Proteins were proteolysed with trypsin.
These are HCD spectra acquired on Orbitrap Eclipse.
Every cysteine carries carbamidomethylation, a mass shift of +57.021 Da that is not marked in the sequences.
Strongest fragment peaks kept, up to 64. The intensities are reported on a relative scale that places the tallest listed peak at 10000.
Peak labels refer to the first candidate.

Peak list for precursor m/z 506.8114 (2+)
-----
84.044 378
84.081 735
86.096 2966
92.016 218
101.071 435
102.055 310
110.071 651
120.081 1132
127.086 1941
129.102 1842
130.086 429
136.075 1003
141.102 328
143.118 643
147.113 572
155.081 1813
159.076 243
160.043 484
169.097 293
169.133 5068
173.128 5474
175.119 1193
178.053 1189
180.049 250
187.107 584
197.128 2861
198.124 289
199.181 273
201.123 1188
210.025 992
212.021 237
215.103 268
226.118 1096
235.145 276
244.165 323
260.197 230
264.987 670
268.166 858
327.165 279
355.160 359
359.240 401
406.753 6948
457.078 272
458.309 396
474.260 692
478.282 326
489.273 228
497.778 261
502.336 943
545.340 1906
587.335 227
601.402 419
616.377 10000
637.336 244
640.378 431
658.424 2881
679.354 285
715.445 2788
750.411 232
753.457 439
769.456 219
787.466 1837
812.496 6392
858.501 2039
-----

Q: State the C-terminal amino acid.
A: Arginine (R).

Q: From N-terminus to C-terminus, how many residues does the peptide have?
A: 10 amino acid residues.

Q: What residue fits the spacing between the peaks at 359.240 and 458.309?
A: The gap comes to 99.069. The residue that fits is valine (V), residue mass 99.068.

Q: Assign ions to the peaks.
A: 175.119 -> y1, 359.240 -> y3, 458.309 -> y4, 545.340 -> y5, 616.377 -> y6, 715.445 -> y7, 812.496 -> y8, 406.753 -> y8^2+, 201.123 -> b2, 173.128 -> a2, 159.076 -> internal AS, 169.097 -> internal SV-H2O, 169.133 -> internal VP-CO, 187.107 -> internal SV, 197.128 -> internal VP, 268.166 -> internal PVA, 86.096 -> Imm-L/I

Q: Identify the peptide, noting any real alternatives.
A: TVPVASVLAR
Estimated probability: 99%